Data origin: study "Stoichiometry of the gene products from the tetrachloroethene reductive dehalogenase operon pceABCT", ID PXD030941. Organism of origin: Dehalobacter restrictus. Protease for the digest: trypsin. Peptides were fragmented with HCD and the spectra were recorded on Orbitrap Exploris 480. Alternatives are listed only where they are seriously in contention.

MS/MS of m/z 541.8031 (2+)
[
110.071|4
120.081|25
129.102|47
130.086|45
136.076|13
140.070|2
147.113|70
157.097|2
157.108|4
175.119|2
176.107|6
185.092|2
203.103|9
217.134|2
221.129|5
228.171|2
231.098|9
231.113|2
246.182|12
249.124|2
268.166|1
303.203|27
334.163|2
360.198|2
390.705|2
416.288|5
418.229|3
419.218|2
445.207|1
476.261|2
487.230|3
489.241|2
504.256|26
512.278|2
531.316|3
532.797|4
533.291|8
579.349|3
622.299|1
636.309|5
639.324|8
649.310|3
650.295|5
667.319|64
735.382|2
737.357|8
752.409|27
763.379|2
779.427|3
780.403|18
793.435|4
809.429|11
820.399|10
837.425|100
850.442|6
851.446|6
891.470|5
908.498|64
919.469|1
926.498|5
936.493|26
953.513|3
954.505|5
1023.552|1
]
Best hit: RFAEYIGVK 0.99
Modified residues: none; Molecular formula: C51H79N13O13; Monoisotopic mass: 1081.5920 Da; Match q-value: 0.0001; Protein match: Aminotransferase class I/II-fold pyridoxal phosphate-dependent enzyme (GQ588_13320, A0A857DLR6); Residues whose order the peaks leave open: A3-E4
Fragment annotation: b7+ at 837.425, y1+ at 147.113, b5+ at 667.319, a8+ at 908.498, y1-H2O+ at 129.102, y1-NH3+ at 130.086, a6+ at 752.409, y3+ at 303.203, b8+ at 936.493, b4+ at 504.256, F immonium at 120.081, b6+ at 780.403, Y immonium at 136.076, y2+ at 246.182, a7+ at 809.429, b7-NH3+ at 820.399, a5+ at 639.324, parent-NH3++ at 533.291, b5-NH3+ at 650.295, y4+ at 416.288, y8+ at 926.498, parent-H2O++ at 532.797, y7+ at 779.427, y5+ at 579.349, b5-H2O+ at 649.310, b4-NH3+ at 487.230, a4+ at 476.261, y2-H2O+ at 228.171, b6++ at 390.705, b5++ at 334.163, int(GV) at 157.097, b7++ at 419.218, b6-NH3+ at 763.379, b8-NH3+ at 919.469
Probably co-isolated: TELTFENAR, charge 2, m/z 540.77; its peaks: y1+ at 175.119, b2+ at 231.098, y3+ at 360.198, y4+ at 489.241, y5+ at 636.309, y6+ at 737.357, y7+ at 850.442